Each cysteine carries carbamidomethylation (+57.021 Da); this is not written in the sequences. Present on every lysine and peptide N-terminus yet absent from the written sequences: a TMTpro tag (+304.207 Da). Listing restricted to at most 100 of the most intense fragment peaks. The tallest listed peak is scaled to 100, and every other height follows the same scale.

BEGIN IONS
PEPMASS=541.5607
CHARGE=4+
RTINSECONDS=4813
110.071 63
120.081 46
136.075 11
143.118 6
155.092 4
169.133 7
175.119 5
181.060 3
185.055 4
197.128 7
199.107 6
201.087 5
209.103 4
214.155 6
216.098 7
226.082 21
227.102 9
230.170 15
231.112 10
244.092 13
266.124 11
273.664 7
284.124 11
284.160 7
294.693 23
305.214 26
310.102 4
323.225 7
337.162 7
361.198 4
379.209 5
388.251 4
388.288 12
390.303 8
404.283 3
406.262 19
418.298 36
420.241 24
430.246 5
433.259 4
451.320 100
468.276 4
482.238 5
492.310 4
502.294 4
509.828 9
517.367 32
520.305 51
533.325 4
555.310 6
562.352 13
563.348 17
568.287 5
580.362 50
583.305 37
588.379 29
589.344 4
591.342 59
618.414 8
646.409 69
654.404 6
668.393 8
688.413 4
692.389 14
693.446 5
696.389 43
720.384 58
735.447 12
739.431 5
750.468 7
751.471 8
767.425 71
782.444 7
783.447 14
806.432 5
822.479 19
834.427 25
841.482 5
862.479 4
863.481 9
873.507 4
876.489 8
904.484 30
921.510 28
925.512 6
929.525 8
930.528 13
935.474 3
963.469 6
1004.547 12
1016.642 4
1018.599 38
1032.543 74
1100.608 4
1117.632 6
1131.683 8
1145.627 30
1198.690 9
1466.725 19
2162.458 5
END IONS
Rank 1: DYLAHQIPVSFHK (99%)
Calculated monoisotopic mass: 2162.2134 Da
Precursor mass error: +0.2 ppm
Intensity explained: 48%
Cleavages seen: 11 of 12
From protein: Beta-1,3-glucosyltransferase (B3glct, Q8BHT6)
Organism: Mus musculus
Fragment matches: y1 +K at 451.32, y2 +H at 588.38, y2 2+ at 294.69, y3 +F at 735.45, y4 +S at 822.48, y6 +PV at 1018.60, y7 +I at 1131.68, b1 +D at 420.24, b2 +Y at 583.31, b3 +L at 696.39, b4 +A at 767.43, b5 +H at 904.48, b6 +Q at 1032.54, b7 +I at 1145.63, y11-NH3 2+ at 782.44, a2 at 555.31, a3 at 668.39, a4 at 739.43, a5 at 876.49, a6 at 1004.55, a7 at 1117.63, int(PV-CO) at 169.13, int(PV) at 197.13, int(AH) at 209.10, int(HQ) at 266.12, int(PVS) at 284.16, int(AHQ) at 337.16, int(HQI) at 379.21, int(PVSFH) at 568.29, immonium H at 110.07, immonium F at 120.08, immonium Y at 136.08, cleaved tag at 305.21

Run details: Taxon: Mus musculus. The sample: material: chondrocytes; extract: total protein (unenriched); fraction: 01. The peptides come from proteins digested with trypsin. Spectra from Orbitrap Fusion Lumos.